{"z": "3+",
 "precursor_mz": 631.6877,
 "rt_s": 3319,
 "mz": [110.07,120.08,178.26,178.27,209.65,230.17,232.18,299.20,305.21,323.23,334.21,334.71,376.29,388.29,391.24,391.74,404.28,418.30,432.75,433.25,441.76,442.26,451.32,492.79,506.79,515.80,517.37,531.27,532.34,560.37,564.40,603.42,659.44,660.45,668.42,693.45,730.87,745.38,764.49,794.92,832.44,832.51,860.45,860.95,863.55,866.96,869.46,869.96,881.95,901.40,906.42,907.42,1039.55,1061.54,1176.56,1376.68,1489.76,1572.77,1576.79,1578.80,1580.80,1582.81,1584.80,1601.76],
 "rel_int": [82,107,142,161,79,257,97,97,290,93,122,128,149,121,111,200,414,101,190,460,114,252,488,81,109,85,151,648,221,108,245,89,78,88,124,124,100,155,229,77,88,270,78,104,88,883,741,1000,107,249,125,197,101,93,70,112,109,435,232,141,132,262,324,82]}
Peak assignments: none
Top candidate: no confident match

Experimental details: Sample from Mus musculus. Recorded for this sample: material: heart. Digestion: trypsin. MS2 spectra: HCD, acquired on Orbitrap Fusion Lumos.